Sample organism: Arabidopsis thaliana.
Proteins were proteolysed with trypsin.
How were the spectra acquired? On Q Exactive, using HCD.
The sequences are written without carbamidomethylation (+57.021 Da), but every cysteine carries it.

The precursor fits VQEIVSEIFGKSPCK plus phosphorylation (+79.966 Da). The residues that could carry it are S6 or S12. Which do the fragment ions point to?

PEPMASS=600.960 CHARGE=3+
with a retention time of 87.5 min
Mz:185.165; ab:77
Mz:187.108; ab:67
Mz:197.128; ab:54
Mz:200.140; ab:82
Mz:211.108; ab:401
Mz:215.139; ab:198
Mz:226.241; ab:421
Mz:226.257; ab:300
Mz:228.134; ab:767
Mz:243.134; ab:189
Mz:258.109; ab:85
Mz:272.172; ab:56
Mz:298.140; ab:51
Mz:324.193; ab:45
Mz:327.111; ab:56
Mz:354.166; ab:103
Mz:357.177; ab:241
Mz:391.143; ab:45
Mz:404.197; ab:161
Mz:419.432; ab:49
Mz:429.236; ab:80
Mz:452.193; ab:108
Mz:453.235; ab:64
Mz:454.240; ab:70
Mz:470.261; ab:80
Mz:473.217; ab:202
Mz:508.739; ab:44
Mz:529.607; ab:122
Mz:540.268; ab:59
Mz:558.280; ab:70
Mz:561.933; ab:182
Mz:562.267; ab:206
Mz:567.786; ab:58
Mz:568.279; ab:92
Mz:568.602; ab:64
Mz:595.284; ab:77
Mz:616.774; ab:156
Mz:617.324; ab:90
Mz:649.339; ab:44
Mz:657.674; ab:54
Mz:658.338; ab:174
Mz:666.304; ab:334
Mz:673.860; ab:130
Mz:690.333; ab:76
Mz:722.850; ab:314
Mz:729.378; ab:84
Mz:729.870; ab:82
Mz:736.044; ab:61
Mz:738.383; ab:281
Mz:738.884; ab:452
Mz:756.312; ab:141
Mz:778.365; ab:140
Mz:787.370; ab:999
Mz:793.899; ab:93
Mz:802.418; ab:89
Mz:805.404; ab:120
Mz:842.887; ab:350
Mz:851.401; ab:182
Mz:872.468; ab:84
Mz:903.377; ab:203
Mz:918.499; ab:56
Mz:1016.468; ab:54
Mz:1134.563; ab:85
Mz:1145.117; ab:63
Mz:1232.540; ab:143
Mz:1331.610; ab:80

When tested against y7(2+) at 452.193, y6 at 756.312 and y7 at 903.377, the placement at S12 holds and the placement at S6 does not. The modification is assigned to S12: VQEIVSEIFGKS[+79.9663]PCK.

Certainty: near certain
Explained peaks: internal-VS = 187.108, a2 = 200.140, b2-17 = 211.108, internal-EI-28 = 215.139, b2 = 228.134, internal-EI = 243.134, internal-QE = 258.109, b3 = 357.177, y3 = 404.197, internal-EIVS = 429.236, y7(2+) = 452.193, b4-17 = 453.235, b4 = 470.261, y4-98 = 473.217, y8(2+) = 508.739, y10-98(2+) = 567.786, precursor-17(3+) = 595.284, y10(2+) = 616.774, y11-98(2+) = 617.324, y6-98 = 658.338, y11(2+) = 666.304, y12-98(2+) = 673.860, b12-18(2+) = 690.333, y12(2+) = 722.850, y13-98(2+) = 738.383, y13-98(2+) 13C = 738.884, y6 = 756.312, y13-18(2+) = 778.365, y13(2+) = 787.370, y14-98(2+) = 802.418, y7-98 = 805.404, y14-17(2+) = 842.887, y14(2+) = 851.401, y7 = 903.377, y8-98 = 918.499, y8 = 1016.468, y10-98 = 1134.563, y10 = 1232.540, y11 = 1331.610